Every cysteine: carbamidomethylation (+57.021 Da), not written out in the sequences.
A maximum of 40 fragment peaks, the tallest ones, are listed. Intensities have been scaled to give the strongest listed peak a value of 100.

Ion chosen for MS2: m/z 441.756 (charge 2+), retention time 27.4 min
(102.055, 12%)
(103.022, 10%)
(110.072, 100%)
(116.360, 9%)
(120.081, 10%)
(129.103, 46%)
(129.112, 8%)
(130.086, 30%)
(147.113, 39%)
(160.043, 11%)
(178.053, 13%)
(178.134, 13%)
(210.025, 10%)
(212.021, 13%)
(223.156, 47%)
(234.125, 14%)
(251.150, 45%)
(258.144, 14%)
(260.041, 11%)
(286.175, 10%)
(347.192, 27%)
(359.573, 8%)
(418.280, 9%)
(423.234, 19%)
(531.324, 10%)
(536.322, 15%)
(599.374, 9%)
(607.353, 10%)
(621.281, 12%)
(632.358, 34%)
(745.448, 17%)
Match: HLTAIAEK
Match probability: 0.99
Theoretical neutral mass: 881.4971 Da; Share of listed intensity explained: 75%; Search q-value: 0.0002; Observed mass: 881.497 Da; Stretches of unproven order: none
What each peak is: 102.055 = Imm-E; 110.072 = Imm-H; 129.103 = y1-H2O; 130.086 = y1-NH3; 147.113 = y1; 223.156 = a2; 251.150 = b2; 258.144 = y2-H2O; 286.175 = internal-LTA; 347.192 = y3; 423.234 = b4; 531.324 = y5; 536.322 = b5; 607.353 = b6; 632.358 = y6; 745.448 = y7

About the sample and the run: enzyme=trypsin. Run on Q Exactive, fragmented with HCD.